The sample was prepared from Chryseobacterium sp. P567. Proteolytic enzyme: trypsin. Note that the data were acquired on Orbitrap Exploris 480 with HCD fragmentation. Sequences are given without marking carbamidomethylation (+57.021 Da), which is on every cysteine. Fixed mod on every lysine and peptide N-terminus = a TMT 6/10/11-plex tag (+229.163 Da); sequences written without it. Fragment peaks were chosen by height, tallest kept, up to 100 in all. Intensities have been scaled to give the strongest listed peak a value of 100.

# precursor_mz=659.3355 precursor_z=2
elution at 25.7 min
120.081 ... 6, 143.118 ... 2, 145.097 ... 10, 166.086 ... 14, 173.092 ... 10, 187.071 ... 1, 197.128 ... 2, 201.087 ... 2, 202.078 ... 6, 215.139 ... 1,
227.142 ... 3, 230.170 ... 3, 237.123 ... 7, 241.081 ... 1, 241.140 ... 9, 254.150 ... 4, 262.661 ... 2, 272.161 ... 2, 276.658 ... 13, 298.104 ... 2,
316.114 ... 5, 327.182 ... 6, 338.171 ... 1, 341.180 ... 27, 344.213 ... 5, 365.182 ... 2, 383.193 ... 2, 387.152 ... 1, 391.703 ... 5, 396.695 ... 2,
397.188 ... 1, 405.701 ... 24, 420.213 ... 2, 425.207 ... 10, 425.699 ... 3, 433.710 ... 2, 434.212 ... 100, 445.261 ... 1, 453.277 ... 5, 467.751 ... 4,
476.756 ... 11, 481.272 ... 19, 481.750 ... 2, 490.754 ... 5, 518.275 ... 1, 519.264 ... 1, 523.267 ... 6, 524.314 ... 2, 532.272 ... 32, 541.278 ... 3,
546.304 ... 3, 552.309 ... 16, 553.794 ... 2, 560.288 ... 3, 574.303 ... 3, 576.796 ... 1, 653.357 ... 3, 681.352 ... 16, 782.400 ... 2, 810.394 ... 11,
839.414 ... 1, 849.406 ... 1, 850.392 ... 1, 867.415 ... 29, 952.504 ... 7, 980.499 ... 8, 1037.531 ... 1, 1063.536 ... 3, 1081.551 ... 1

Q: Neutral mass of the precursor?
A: By the relation M = (m/z − 1.00728) × 2, M is 1316.656 Da.

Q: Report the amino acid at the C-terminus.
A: Phenylalanine [F].

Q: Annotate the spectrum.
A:
ion	m/z
y1	166.086
y2	237.123
y3	338.171
b1	344.213
b2	481.272
b3	552.309
b4	681.352
b5	810.394
b5++	405.701
b6	867.415
b6++	434.212
b7	980.499
b7++	490.754
b8	1081.551
b8++	541.278
b9++	576.796
b5-H2O++	396.695
b5-NH3++	397.188
b6-H2O	849.406
b6-NH3	850.392
b6-H2O++	425.207
b6-NH3++	425.699
b7-H2O++	481.750
b8-H2O	1063.536
b8-H2O++	532.272
a2	453.277
a3	524.314
a4	653.357
a5	782.400
a7	952.504
int. TA-CO	145.097
int. TA	173.092
int. EG	187.071
int. LT-H2O	197.128
int. AE	201.087
int. LT	215.139
int. GLT-H2O	254.150
int. GLT	272.161
int. EEG-H2O	298.104
int. EEG	316.114
int. AEEG	387.152
F immonium	120.081
intact tag	230.170

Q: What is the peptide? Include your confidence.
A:
#1 NHAEEGLTAF (99%)

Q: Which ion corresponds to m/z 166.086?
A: The peak at m/z 166.086 is the ion y1, which here means the last residue (F), charge 1+.

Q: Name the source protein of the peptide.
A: Ancillary SecYEG translocon subunit/Cell division coordinator CpoB TPR domain-containing protein (EG352_05770, A0AAD0YVA3, Chryseobacterium indologenes), residues 85 to 94 (shared; other genes: 5).

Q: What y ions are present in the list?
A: y1, y2 and y3.